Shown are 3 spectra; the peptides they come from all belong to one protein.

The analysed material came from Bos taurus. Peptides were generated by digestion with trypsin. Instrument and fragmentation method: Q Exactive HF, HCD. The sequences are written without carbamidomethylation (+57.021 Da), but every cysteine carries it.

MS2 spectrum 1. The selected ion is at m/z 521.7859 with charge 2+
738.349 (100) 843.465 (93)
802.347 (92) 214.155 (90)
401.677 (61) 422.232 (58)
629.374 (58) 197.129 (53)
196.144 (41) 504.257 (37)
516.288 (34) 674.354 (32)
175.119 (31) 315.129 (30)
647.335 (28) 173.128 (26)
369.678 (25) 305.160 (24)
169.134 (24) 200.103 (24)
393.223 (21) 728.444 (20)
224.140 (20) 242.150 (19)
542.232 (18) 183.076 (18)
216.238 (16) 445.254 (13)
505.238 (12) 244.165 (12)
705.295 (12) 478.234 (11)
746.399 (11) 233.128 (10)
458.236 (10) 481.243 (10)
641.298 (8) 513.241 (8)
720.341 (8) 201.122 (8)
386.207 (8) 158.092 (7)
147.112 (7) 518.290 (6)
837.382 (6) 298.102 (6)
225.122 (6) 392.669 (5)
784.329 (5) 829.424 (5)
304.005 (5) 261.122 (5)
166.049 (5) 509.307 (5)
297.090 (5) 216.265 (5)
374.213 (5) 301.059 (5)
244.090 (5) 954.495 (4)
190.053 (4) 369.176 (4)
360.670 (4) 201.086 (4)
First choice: AQDVLAAQAR, probability 99%
Labelled peaks:
- y8, 843.47
- y8 2+, 422.23
- y6, 629.37
- y5, 516.29
- y1, 175.12
- b3, 315.13
- b2, 200.10
- y7, 728.44
- b2-NH3, 183.08
- y4, 445.25
- y1-NH3, 158.09
- b3-NH3, 298.10
- y3, 374.21
- y9-NH3, 954.50

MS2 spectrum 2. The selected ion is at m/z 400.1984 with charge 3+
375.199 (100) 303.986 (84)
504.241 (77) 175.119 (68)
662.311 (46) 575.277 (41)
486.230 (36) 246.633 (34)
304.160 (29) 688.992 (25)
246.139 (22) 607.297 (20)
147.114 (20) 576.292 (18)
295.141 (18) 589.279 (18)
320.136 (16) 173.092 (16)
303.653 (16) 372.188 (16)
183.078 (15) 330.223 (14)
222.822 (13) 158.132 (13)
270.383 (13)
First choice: QAHSLSAEAER, probability 99%
Labelled peaks:
- y3, 375.20
- y4, 504.24
- y1, 175.12
- y6, 662.31
- y5, 575.28
- y4-H2O, 486.23
- y2, 304.16
- b3-NH3, 320.14
- b6-H2O 2+, 303.65
- b2-NH3, 183.08

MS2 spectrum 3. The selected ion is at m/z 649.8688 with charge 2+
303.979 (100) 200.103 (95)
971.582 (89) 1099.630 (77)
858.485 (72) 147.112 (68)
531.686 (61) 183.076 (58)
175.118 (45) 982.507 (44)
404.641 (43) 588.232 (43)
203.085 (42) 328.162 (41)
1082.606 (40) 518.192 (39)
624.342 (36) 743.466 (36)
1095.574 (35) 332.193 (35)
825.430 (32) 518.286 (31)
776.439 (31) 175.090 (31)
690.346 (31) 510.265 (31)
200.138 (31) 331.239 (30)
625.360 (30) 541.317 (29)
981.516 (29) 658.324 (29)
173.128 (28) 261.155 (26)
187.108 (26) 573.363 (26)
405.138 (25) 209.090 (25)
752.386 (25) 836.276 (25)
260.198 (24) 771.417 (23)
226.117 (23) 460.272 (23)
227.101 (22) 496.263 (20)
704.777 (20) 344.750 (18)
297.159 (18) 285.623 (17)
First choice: AQQLDGLLEALK, probability 99%
Labelled peaks:
- b2, 200.10
- y9, 971.58
- y10, 1099.63
- y8, 858.49
- y1, 147.11
- b2-NH3, 183.08
- b3, 328.16
- y10-NH3, 1082.61
- y7, 743.47
- y3, 331.24
- y10-H2O 2+, 541.32
- y5, 573.36
- y2, 260.20
- y4, 460.27

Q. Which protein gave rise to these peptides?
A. Laminin subunit beta-2 (LAMB2, E1BDK6).